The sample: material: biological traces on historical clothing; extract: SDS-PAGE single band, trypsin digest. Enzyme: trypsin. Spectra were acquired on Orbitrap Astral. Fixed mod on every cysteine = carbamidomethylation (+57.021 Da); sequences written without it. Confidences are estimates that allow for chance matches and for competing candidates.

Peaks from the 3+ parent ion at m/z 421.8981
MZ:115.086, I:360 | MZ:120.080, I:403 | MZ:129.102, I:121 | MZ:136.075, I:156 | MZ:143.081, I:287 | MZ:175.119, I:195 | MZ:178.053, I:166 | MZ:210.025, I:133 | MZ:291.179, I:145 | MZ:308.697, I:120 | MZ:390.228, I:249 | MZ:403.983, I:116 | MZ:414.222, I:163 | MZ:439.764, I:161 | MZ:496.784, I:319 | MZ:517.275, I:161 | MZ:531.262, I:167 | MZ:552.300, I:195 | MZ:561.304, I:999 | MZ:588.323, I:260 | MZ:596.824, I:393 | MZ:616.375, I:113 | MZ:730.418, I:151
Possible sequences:
1) AAENVYTAIRR - 50%
2) AAENVYTALRR - 50%
Fragment annotation (first sequence):
  115.09 a2+
  136.08 imm(Y)
  143.08 b2+
  175.12 y1+
  308.70 y5++
  390.23 y6++
  439.76 y7++
  496.78 y8++
  552.30 y9-H2O++
  561.30 y9++
  596.82 y10++